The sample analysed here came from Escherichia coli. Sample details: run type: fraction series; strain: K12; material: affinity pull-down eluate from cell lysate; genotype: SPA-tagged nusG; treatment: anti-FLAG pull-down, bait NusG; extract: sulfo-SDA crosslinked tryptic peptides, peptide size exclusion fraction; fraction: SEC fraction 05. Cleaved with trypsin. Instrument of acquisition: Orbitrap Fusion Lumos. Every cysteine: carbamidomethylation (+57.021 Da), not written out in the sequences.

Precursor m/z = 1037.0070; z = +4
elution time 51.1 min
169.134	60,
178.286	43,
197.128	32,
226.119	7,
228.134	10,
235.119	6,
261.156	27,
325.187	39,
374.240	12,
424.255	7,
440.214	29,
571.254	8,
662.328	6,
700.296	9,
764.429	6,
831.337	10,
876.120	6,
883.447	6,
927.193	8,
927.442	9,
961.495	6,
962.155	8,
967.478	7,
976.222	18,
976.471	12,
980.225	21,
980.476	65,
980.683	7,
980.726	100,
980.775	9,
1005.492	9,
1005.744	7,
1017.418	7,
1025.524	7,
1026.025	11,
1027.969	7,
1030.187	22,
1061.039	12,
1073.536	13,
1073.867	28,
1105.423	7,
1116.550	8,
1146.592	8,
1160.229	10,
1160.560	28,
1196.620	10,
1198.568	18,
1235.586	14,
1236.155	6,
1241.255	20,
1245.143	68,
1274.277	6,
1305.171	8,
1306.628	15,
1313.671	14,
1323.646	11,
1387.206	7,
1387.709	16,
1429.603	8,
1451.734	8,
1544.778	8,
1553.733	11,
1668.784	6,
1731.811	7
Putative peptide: AGVPVQDMEMWQFHPTGIAGAGVLVTEGCRGEGGYLLNK
Chance of being right: 99%
Modifications: only the fixed ones
Chemical formula: C182H282N50O55S3
Bonds covered: 20 of 38
Taxon: Escherichia coli
Precursor neutral mass: 4143.999 Da
Order not fixed by the main ion series: A1-V3, M10-Q12, T16-I18, G20-A21, G22-V23, L24-V25, T26-E27, G28-E32, G33-L36, N38-K39
Labelled peaks:
* 261.16 = y2
* 374.24 = y3
* 764.43 = y7
* 1323.65 = y12
* 662.33 = y12(2+)
* 1553.73 = y14
* 883.45 = y16(2+)
* 961.50 = y18(2+)
* 1025.52 = y20(2+)
* 1061.04 = y21(2+)
* 1196.62 = y24(2+)
* 1245.14 = y25(2+)
* 1313.67 = y26(2+)
* 876.12 = y26(3+)
* 1387.21 = y27(2+)
* 1073.54 = y30(3+)
* 1116.55 = y31(3+)
* 1160.23 = y32(3+)
* 1198.57 = y33(3+)
* 1241.26 = y34(3+)
* 1274.28 = y35(3+)
* 1306.63 = y36(3+)
* 980.23 = y36(4+)
* 228.13 = b3
* 325.19 = b4
* 424.26 = b5
* 1305.17 = y26-NH3(2+)
* 440.21 = internal PVQD
* 571.25 = internal PVQDM
* 700.30 = internal PVQDME
* 980.48 = y36(4+)+i
* 980.73 = y36(4+)+2i
* 1026.03 = y20(2+)+i
* 1073.87 = y30(3+)+i
* 1160.56 = y32(3+)+i
* 1387.71 = y27(2+)+i